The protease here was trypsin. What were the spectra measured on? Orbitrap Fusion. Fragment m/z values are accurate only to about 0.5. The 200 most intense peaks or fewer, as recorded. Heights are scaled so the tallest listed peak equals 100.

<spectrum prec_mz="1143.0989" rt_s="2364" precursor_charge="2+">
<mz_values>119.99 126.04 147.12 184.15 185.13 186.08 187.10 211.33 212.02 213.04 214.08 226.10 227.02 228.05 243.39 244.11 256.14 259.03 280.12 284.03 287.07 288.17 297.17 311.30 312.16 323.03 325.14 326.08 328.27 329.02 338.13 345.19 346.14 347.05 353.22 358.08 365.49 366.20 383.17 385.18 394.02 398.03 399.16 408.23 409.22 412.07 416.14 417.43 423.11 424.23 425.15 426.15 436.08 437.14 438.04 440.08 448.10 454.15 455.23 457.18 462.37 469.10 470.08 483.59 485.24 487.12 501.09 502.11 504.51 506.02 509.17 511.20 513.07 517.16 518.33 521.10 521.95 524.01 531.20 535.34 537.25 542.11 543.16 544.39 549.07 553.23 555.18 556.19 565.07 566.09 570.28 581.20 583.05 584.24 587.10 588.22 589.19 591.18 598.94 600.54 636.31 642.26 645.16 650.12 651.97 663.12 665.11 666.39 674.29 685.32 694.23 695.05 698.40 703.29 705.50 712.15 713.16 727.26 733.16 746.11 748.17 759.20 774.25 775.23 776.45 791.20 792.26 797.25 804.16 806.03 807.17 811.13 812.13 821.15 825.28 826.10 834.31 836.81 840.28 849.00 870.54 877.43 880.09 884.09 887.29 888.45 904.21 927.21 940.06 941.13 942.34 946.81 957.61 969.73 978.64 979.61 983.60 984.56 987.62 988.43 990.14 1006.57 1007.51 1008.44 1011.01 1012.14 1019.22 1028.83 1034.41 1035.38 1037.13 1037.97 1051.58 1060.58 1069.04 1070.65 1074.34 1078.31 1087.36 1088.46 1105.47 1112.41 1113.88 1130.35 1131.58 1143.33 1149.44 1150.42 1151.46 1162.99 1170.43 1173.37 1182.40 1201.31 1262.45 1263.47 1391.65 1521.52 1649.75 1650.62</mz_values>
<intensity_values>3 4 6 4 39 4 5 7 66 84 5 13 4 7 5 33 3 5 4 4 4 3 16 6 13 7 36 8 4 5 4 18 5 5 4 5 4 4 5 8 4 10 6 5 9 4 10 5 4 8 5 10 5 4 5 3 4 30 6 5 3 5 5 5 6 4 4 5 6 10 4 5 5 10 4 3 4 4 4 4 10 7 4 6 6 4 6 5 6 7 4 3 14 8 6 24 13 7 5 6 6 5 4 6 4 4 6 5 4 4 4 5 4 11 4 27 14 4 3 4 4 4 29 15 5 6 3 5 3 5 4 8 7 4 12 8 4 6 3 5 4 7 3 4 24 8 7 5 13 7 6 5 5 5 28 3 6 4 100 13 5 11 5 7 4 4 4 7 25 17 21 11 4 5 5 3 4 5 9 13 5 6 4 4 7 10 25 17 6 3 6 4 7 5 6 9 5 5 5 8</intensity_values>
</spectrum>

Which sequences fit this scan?
- VIVPNIEEELDFLADATATPK, very strong

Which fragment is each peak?
y2 = 244.11, y3 = 345.19, y4 = 416.14, y5 = 517.16, y6 = 588.22, y7 = 703.29, y8 = 774.25, y9 = 887.29, y10 = 1034.41, y11 = 1149.44, y12 = 1262.45, y13 = 1391.65, y15 = 1649.75, y15++ = 825.28, y18++ = 987.62, y19++ = 1037.13, b2 = 213.04, b3 = 312.16, b4 = 409.22, b6 = 636.31, y2-H2O = 226.10, y4-H2O = 398.03, b8-NH3 = 877.43, a2 = 185.13, Imm-F = 119.99, y5 iso1 = 518.33, y8 iso1 = 775.23, y9 iso1 = 888.45, y10 iso1 = 1035.38, y11 iso1 = 1150.42

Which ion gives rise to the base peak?
The ion y18++ gives the peak at m/z 987.62; it corresponds to the last 18 residues (PNIEEELDFLADATATPK), charge 2+.

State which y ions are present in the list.
y2, y3, y4, y5, y6, y7, y8, y9, y10, y11, y12, y13, y15, y18 and y19.